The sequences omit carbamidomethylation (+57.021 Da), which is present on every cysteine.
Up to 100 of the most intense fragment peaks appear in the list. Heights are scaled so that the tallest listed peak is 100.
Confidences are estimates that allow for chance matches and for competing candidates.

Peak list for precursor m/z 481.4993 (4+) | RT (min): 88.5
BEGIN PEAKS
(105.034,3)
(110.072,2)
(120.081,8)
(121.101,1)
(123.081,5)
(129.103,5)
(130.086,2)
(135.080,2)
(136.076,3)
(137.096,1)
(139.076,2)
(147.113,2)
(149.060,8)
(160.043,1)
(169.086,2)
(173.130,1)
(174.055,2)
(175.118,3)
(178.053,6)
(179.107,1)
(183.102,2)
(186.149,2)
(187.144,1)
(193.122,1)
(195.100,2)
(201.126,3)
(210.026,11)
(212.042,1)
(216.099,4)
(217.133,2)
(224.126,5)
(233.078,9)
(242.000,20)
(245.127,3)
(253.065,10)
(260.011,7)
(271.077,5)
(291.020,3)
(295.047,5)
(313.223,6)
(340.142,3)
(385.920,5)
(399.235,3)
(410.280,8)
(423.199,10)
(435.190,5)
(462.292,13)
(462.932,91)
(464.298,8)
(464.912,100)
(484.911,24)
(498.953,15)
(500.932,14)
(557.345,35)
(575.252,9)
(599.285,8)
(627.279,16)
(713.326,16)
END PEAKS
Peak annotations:
y1+ +K: 147.113
y4+ +FW[Dioxidation]S: 599.285
y5+ +N: 713.326
y10++: 627.279
b3+ +KLA: 313.223
b4+ +P: 410.280
b5+ +F: 557.345
y1-H2O+: 129.103
y1-NH3+: 130.086
y3-NH3+: 435.190
y9-NH3++: 575.252
immonium H: 110.072
immonium F: 120.081
Top candidate: KLAPFLSQTSHNFW[Dioxidation]SK
Confidence in the match: toss-up
Not ruled out: none

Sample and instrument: Sample source (organism): Chlamydomonas reinhardtii. Sample details: material: isolated lipid droplets; treatment: nitrogen starvation; genotype: abhd1-1 knockout. Peptides were generated by digestion with trypsin. Run on Q Exactive HF.